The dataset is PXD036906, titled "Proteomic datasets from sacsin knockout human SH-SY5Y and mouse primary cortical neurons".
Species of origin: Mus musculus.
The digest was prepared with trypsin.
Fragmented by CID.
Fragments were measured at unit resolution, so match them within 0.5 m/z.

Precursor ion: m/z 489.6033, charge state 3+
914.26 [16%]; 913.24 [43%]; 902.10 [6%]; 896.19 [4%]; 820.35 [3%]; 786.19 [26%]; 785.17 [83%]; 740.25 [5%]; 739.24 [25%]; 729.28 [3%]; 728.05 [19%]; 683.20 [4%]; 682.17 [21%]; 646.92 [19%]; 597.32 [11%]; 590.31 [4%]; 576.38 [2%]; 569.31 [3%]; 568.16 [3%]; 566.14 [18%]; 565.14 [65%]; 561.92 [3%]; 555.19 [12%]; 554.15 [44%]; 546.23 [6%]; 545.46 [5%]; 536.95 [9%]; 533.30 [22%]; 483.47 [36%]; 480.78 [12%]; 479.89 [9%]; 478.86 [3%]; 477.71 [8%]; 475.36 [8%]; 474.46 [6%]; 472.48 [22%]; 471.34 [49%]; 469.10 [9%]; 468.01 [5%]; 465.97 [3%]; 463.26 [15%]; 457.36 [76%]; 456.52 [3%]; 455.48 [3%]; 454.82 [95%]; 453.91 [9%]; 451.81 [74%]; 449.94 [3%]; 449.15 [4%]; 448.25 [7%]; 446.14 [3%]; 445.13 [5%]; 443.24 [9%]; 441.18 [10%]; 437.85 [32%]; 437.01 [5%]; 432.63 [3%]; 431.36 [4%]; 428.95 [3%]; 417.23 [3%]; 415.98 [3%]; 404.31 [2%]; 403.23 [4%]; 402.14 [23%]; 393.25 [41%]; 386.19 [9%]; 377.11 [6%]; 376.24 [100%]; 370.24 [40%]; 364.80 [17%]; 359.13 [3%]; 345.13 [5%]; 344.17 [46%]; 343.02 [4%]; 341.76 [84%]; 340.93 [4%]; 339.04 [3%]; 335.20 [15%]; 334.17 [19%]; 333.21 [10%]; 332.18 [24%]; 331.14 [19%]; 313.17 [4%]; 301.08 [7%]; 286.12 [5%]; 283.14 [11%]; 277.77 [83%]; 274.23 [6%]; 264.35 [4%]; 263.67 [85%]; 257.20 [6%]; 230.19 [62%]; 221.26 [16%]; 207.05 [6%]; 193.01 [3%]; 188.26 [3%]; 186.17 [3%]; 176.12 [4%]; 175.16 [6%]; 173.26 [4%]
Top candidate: [TMT6plex]-NPLQGYYQVR 99%
Cleavages seen: 9 of 9; Protein: Adhesion G protein-coupled receptor L1 (Adgrl1, Q80TR1); Organism: Mus musculus; Measured neutral mass: 1465.788 Da; Residues the ladder does not order: none
Peak annotations: 402.14 y3, 565.14 y4, 283.14 y4²⁺, 364.80 y5²⁺, 785.17 y6, 393.25 y6²⁺, 913.24 y7, 457.36 y7²⁺, 344.17 b1, 441.18 b2, 554.15 b3, 682.17 b4, 739.24 b5, 370.24 b5²⁺, 451.81 b6²⁺, 533.30 b7²⁺, 597.32 b8²⁺, 646.92 b9²⁺, 483.47 p-H2O³⁺, 403.23 y3+i, 555.19 b3+i, 566.14 y4+i, 683.20 b4+i, 740.25 b5+i, 786.19 y6+i, 914.26 y7+i